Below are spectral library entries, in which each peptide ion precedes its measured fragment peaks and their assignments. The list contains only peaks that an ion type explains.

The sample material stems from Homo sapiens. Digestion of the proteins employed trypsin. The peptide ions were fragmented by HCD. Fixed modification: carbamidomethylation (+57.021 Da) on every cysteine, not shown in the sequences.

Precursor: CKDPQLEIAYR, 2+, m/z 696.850
- [101.071,20] <imm. Q>
- [133.043,10] <a1>
- [136.076,5] <imm. Y>
- [175.119,12] <y1>
- [185.128,7] <int IA>
- [215.140,2] <int LE-28>
- [226.120,3] <int PQ>
- [243.135,4] <int LE>
- [271.123,19] <b2-18>
- [289.133,32] <b2>
- [338.182,6] <y2>
- [339.200,1] <int PQL>
- [348.191,9] <int IAY>
- [386.150,7] <b3-18>
- [387.135,5] <b3-17>
- [404.160,59] <b3>
- [409.220,10] <y3>
- [495.274,10] <y8^2+>
- [522.303,9] <y4>
- [616.835,11] <y10^2+>
- [651.346,12] <y5>
- [687.851,9] <parent-18^2+>
- [688.343,17] <parent-17^2+>
- [742.359,3] <b6>
- [764.433,10] <y6>
- [989.542,100] <y8>
- [1104.569,47] <y9>
Estimated probability: 0.99

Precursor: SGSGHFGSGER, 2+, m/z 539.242
- [102.056,4] <imm. E>
- [110.072,48] <imm. H>
- [112.088,6] <imm. R-17>
- [117.067,5] <a2>
- [120.081,2] <imm. F>
- [145.062,14] <b2>
- [157.109,6] <y1-18>
- [158.093,9] <y1-17>
- [167.093,7] <int GH-28>
- [175.120,40] <y1>
- [187.072,2] <int GE>
- [195.089,15] <int GH>
- [232.094,2] <b3>
- [257.141,5] <int HF-28>
- [264.110,2] <int SGH-18>
- [271.106,2] <b4-18>
- [282.121,5] <int SGH>
- [285.136,5] <int HF>
- [304.161,2] <y2>
- [339.144,2] <int GSGH>
- [342.159,2] <int GHF>
- [344.159,2] <y3-17>
- [361.184,2] <y3>
- [395.187,27] <y7^2+>
- [398.180,25] <a5>
- [408.162,9] <b5-18>
- [423.698,9] <y8^2+>
- [426.174,19] <b5>
- [448.217,8] <y4>
- [467.214,9] <y9^2+>
- [487.227,4] <y5-18>
- [488.213,2] <y5-17>
- [495.725,7] <y10^2+>
- [505.238,67] <y5>
- [545.251,8] <a6>
- [555.234,4] <b6-18>
- [573.242,8] <b6>
- [635.282,2] <y6-17>
- [652.307,100] <y6>
- [789.370,15] <y7>
- [846.390,9] <y8>
- [933.420,5] <y9>
Estimated probability: 0.99

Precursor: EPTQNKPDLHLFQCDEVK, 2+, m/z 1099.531
- [110.072,6] <imm. H>
- [129.103,19] <y1-18>
- [147.113,10] <y1>
- [209.093,5] <b2-18>
- [212.104,5] <int TQ-18>
- [230.114,12] <int TQ>
- [243.109,6] <int QN>
- [243.145,9] <int NK>
- [246.182,6] <y2>
- [309.157,5] <int PTQ-18>
- [327.167,10] <int PTQ>
- [357.213,7] <y3-18>
- [375.224,8] <y3>
- [438.199,10] <b4-18>
- [455.226,5] <int NKPD>
- [456.211,4] <b4>
- [490.252,5] <y4>
- [552.239,10] <b5-18>
- [569.305,5] <int PTQNK>
- [650.283,9] <y5>
- [698.349,5] <b6>
- [761.315,7] <y6-17>
- [778.340,11] <y6>
- [871.936,7] <y14^2+>
- [892.415,11] <b8-18>
- [903.419,9] <b15-18^2+>
- [910.427,6] <b8>
- [925.410,23] <y7>
- [967.941,13] <b16-18^2+>
- [976.945,7] <b16^2+>
- [986.483,9] <y16^2+>
- [986.986,12] <y16^2+ isotope>
- [1017.476,10] <b17-18^2+>
- [1026.490,9] <b17^2+>
- [1035.013,17] <y17^2+>
- [1038.496,13] <y8>
- [1090.526,100] <parent-18^2+>
- [1142.560,10] <b10-18>
- [1160.564,5] <b10>
- [1175.555,12] <y9>
- [1255.650,6] <b11-18>
- [1273.651,6] <b11>
- [1288.638,16] <y10>
- [1402.715,4] <b12-18>
- [1500.717,50] <y12>
- [1628.800,6] <y13>
Estimated probability: 0.99

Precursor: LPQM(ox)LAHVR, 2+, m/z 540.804
- [175.118,10] <y1>
- [183.149,11] <a2>
- [185.129,2] <int LA>
- [211.144,4] <b2>
- [226.118,9] <int PQ>
- [411.247,5] <y3>
- [427.222,14] <y7-17^2+>
- [435.734,10] <y7^2+>
- [452.260,45] <y8-64^2+>
- [482.281,13] <y4>
- [484.259,100] <y8^2+>
- [486.234,4] <b4>
- [508.801,15] <parent-64^2+>
- [595.366,11] <y5>
- [678.402,18] <y6-64>
- [742.396,19] <y6>
- [806.462,16] <y7-64>
- [870.459,24] <y7>
- [903.509,4] <y8-64>
Estimated probability: 0.99

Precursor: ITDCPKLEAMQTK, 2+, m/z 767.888
- [101.072,20] <imm. Q>
- [104.054,26] <imm. M>
- [129.103,100] <y1-18>
- [130.087,36] <y1-17>
- [133.044,25] <imm. C(cam)>
- [147.114,41] <y1>
- [187.145,26] <a2>
- [197.130,7] <b2-18>
- [215.140,26] <b2>
- [226.156,42] <int PK>
- [230.150,8] <y2-18>
- [248.161,51] <y2>
- [260.110,5] <int MQ>
- [312.159,17] <b3-18>
- [330.167,16] <b3>
- [358.210,17] <y3-18>
- [359.195,19] <y3-17>
- [376.221,8] <y3>
- [490.202,15] <b4>
- [507.263,15] <y4>
- [523.296,7] <y9^2+>
- [578.298,24] <y5>
- [594.300,6] <y10-18^2+>
- [603.306,29] <y10^2+>
- [660.825,9] <y11^2+>
- [670.363,31] <int PKLEAM>
- [702.837,6] <y12-17^2+>
- [707.345,21] <y6>
- [711.341,37] <y12^2+>
- [715.343,5] <b6>
- [758.880,19] <parent-18^2+>
- [820.420,29] <y7>
- [948.513,15] <y8>
- [957.478,8] <b8>
- [1027.564,5] <y9-18>
- [1028.522,29] <b9>
- [1045.580,67] <y9>
- [1159.554,16] <b10>
- [1320.635,6] <y11>
- [1321.637,6] <y11 isotope>
Estimated probability: 0.99